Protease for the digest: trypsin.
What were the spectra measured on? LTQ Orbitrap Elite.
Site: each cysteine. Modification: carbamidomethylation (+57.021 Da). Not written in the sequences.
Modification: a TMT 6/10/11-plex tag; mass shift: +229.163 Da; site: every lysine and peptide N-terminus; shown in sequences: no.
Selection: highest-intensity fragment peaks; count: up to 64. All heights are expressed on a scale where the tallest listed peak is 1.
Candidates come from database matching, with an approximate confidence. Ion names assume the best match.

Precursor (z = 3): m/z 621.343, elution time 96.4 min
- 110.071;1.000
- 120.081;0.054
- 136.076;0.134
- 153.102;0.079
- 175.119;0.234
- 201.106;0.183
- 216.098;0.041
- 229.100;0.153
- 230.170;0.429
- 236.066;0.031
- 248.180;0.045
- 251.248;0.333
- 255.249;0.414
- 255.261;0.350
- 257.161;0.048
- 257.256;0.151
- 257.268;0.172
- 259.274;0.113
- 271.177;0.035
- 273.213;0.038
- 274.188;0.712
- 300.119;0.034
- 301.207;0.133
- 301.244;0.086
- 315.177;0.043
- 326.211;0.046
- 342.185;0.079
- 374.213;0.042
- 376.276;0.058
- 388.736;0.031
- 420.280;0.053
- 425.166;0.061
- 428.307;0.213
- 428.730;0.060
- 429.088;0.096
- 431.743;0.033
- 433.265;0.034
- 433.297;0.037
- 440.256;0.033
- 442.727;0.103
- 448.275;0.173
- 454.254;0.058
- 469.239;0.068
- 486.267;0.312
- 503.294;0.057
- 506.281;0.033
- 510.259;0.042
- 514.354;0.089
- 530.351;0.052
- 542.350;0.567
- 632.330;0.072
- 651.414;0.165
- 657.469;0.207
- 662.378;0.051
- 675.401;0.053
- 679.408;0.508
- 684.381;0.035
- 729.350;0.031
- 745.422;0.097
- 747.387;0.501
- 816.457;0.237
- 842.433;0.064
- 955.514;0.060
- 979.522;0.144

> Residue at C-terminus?
Arginine (R)

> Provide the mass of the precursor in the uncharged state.
1861.007 Da, i.e. (m/z − 1.00728) × 3.

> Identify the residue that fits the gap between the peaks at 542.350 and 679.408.
The gap is 137.058, which matches histidine (H), residue mass 137.059.

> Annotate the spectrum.
175.119 y1+ | 274.188 y2+ | 486.267 y4+ | 729.350 y6+ | 842.433 y7+ | 955.514 y8+ | 428.307 b2+ | 542.350 b3+ | 679.408 b4+ | 388.736 b5++ | 454.254 b6++ | 257.161 y2-NH3+ | 469.239 y4-NH3+ | 662.378 b4-NH3+ | 301.244 a1+ | 514.354 a3+ | 651.414 a4+ | 201.106 int PM-CO | 229.100 int PM | 342.185 int PML | 110.071 imm. H | 230.170 intact tag

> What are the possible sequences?
VVNHPMLLQDPDVR
How sure: 99%
Other possibilities: none in contention
Likely co-fragmented peptide: AFPSDHYAIESQIR [z=3] - 448.275 b2+ | 503.294 y4+ | 745.422 y6+ | 747.387 b5+ | 816.457 y7+ | 979.522 y8+